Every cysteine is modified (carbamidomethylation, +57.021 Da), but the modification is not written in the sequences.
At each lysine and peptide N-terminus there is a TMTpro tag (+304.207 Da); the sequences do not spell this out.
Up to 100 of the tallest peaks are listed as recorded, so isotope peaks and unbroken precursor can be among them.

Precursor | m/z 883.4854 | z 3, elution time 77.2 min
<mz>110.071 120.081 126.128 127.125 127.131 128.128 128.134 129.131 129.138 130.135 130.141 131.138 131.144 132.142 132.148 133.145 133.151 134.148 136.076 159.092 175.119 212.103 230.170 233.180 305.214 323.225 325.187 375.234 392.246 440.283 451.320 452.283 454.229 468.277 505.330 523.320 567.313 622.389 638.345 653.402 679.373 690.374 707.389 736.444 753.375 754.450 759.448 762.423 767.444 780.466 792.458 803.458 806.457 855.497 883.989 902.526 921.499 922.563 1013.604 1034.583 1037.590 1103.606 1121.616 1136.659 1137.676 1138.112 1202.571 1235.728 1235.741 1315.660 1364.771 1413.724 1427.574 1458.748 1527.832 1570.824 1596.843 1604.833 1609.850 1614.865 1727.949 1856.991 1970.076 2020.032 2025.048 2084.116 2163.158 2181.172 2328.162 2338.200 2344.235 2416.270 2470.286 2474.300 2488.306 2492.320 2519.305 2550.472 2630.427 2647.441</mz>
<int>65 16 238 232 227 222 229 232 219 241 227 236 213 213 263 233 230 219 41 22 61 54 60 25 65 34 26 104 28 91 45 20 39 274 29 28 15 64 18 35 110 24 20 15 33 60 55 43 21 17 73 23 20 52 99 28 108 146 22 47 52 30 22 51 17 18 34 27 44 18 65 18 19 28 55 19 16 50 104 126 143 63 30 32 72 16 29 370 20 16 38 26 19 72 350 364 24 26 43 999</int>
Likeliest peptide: YPNIELSYEVVDKDSIR (very strong)
Modifications: only the fixed ones
Molecular formula: C107[13C]14H192N24[15N]4O37
Calculated monoisotopic mass: 2647.4354 Da
Precursor error: -0.4 ppm
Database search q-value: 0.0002
Residues whose order the peaks leave open: K13-D14, S15-I16
Ions assigned: 126.128 -> reporter | 127.125 -> reporter | 127.131 -> reporter | 128.128 -> reporter | 128.134 -> reporter | 129.131 -> reporter | 129.138 -> reporter | 130.135 -> reporter | 130.141 -> reporter | 131.138 -> reporter | 131.144 -> reporter | 132.142 -> reporter | 132.148 -> reporter | 133.145 -> reporter | 133.151 -> reporter | 134.148 -> reporter | 136.076 -> imm(Y) | 175.119 -> y1 | 305.214 -> intact tag | 325.187 -> PNI internal | 375.234 -> y3 | 440.283 -> a1 | 454.229 -> PNIE internal | 468.277 -> b1 | 567.313 -> PNIEL internal | 679.373 -> b3 | 792.458 -> b4 | 921.499 -> b5 | 922.563 -> y5 | 1034.583 -> b6 | 1037.590 -> y6 | 1103.606 -> b7-18 | 1121.616 -> b7 | 1136.659 -> y7 | 1235.728 -> y8 | 1364.771 -> y9 | 1413.724 -> b9 | 1527.832 -> y10 | 1596.843 -> y11-18 | 1614.865 -> y11 | 1727.949 -> y12 | 1856.991 -> y13 | 1970.076 -> y14 | 2084.116 -> y15 | 2163.158 -> y16-18 | 2181.172 -> y16 | 2344.235 -> b15-17

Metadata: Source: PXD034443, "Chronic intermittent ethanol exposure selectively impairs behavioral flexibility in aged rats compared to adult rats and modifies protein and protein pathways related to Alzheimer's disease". Sample organism: Rattus norvegicus. Sample conditions: material: hippocampus; time: young adult (8 weeks old at start); tmt mix: ethanol gavage and water gavage rats; fraction: 24. Enzymatic digestion was performed using trypsin. Data were collected on Q Exactive HF.